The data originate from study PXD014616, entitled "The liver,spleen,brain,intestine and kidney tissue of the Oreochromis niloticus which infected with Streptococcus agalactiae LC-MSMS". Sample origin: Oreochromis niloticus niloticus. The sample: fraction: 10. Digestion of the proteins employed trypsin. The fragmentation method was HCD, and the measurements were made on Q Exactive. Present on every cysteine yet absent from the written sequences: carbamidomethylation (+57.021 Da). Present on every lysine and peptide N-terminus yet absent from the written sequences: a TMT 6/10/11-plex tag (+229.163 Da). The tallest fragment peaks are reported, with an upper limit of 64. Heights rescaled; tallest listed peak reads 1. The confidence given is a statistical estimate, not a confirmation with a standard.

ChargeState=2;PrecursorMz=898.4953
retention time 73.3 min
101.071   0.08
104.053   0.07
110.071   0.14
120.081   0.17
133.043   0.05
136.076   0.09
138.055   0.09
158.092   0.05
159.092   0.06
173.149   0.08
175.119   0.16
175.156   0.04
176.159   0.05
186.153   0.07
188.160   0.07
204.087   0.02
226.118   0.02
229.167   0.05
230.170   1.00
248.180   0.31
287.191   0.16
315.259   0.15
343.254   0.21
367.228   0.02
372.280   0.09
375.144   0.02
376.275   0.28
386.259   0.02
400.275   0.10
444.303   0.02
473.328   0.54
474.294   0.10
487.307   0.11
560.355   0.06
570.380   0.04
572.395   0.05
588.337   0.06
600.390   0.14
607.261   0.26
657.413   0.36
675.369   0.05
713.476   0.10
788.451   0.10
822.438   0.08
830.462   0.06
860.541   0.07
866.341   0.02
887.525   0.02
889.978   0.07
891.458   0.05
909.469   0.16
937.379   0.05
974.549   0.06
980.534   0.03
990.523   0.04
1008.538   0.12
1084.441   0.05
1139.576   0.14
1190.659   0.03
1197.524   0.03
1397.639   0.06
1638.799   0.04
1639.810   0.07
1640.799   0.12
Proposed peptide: IMNSFSVMPSPK, 99%
Molecular formula: C75[13C]8H136N16[15N]2O21S2
Theoretical neutral mass: 1794.9778 Da
Precursor mass error: -1.0 ppm
Intensity explained: 55%
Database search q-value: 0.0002
Stretches of unproven order: none
What each peak is:
101.071   0.08 ?
104.053   0.07 Imm-M
110.071   0.14 ?
120.081   0.17 Imm-F
133.043   0.05 ?
136.076   0.09 ?
138.055   0.09 ?
158.092   0.05 ?
159.092   0.06 ?
173.149   0.08 ?
175.119   0.16 ?
175.156   0.04 ?
176.159   0.05 ?
186.153   0.07 ?
188.160   0.07 ?
204.087   0.02 ?
226.118   0.02 ?
229.167   0.05 ?
230.170   1.00 intact tag
248.180   0.31 ?
287.191   0.16 ?
315.259   0.15 a1
343.254   0.21 b1
367.228   0.02 ?
372.280   0.09 ?
375.144   0.02 ?
376.275   0.28 y1
386.259   0.02 ?
400.275   0.10 ?
444.303   0.02 ?
473.328   0.54 y2
474.294   0.10 b2
487.307   0.11 ?
560.355   0.06 y3
570.380   0.04 ?
572.395   0.05 ?
588.337   0.06 b3
600.390   0.14 ?
607.261   0.26 ?
657.413   0.36 y4
675.369   0.05 b4
713.476   0.10 ?
788.451   0.10 y5
822.438   0.08 b5
830.462   0.06 ?
860.541   0.07 ?
866.341   0.02 ?
887.525   0.02 y6
889.978   0.07 precursor-17^2
891.458   0.05 b6-18
909.469   0.16 b6
937.379   0.05 ?
974.549   0.06 y7
980.534   0.03 ?
990.523   0.04 b7-18
1008.538   0.12 b7
1084.441   0.05 ?
1139.576   0.14 b8
1190.659   0.03 ?
1197.524   0.03 ?
1397.639   0.06 ?
1638.799   0.04 ?
1639.810   0.07 ?
1640.799   0.12 ?
Probably co-isolated: GISLLFASGDSGAGCR (2+), giving y1 175.119, b2 400.275, b3 487.307, b4 600.390, y6 607.261, b5 713.476, b6 860.541, y9 866.341, y10 937.379, y11 1084.441, b10 1190.659, y12 1197.524, y14 1397.639